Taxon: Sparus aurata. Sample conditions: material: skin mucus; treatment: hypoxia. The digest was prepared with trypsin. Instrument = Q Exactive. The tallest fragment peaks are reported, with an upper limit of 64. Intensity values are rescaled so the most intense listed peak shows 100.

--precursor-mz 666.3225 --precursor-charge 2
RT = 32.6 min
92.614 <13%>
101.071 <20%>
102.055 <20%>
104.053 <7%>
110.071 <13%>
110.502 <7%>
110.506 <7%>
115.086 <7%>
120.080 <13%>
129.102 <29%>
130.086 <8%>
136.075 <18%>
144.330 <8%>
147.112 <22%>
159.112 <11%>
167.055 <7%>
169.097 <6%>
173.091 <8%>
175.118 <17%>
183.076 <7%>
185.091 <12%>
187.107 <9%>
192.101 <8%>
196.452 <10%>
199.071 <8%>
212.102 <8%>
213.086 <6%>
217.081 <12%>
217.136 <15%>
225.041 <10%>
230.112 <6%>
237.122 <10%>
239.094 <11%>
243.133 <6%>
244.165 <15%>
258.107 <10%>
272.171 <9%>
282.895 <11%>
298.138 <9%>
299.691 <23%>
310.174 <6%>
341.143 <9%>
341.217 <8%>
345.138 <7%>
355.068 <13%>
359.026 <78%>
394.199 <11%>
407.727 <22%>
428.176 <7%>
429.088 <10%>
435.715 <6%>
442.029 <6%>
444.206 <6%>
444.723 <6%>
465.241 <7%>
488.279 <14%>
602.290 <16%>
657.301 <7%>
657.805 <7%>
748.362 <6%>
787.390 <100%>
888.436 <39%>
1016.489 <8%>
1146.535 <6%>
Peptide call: VSEQTPSDELAR (99%)
PTMs: none
Theoretical neutral mass: 1330.6365 Da
Precursor error: -4.5 ppm
Explained intensity: 34%
Taxon: Sparus aurata
Precursor neutral mass: 1330.630 Da
Stretches of unproven order: V1-S2, P6-D8, E9-A11
Peaks accounted for: 101.071 Imm-Q, 102.055 Imm-E, 159.112 a(2), 169.097 b(2)-H2O, 175.118 y(1), 187.107 b(2), 298.138 b(3)-H2O, 345.138 int(SEQ), 394.199 y(7)++, 435.715 y(8)-H2O++, 444.206 b(4), 444.723 y(8)++, 488.279 y(4), 657.805 p-NH3++, 787.390 y(7), 888.436 y(8), 1016.489 y(9)